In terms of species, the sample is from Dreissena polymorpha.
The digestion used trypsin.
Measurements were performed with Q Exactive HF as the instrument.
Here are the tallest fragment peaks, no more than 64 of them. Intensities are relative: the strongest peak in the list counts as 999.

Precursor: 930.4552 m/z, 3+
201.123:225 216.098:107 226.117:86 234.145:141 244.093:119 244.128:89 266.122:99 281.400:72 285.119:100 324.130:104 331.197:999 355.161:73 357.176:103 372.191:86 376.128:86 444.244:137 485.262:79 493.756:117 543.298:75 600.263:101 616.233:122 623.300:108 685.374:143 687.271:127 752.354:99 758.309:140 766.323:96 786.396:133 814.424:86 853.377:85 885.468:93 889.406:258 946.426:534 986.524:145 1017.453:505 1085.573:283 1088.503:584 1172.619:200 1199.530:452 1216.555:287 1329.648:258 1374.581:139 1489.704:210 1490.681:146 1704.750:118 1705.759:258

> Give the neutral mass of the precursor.
Applying (m/z − 1.00728) × 3 yields 2788.344 Da.

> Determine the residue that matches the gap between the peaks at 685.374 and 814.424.
Observed difference: 129.050. Matching residue: glutamate (E). Residue mass: 129.043.

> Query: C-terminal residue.
Lysine, K.

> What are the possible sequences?
TVKDQLETAVSQC(cam)IQAAGHEYEPSK (firm)

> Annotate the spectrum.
[(331.197, "y3"), (1088.503, "y10"), (946.426, "y8"), (1017.453, "y9"), (1199.530, "y11-NH3"), (1216.555, "y11"), (1085.573, "b10"), (1329.648, "y12"), (889.406, "y7"), (201.123, "b2"), (1172.619, "b11"), (986.524, "b9"), (685.374, "b6"), (234.145, "y2"), (444.244, "b4"), (244.093, "internal-DQ"), (1704.750, "y15"), (493.756, "b9++"), (623.300, "y5"), (216.098, "internal-SQ"), (324.130, "internal-GHE"), (357.176, "internal-DQL"), (600.263, "y11-NH3++"), (752.354, "y6"), (266.122, "internal-AGH"), (244.128, "internal-KD"), (376.128, "internal-SQC(cam)"), (814.424, "b7"), (543.298, "b10++")]

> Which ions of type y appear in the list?
y2, y3, y5, y6, y7, y8, y9, y10, y11, y12 and y15.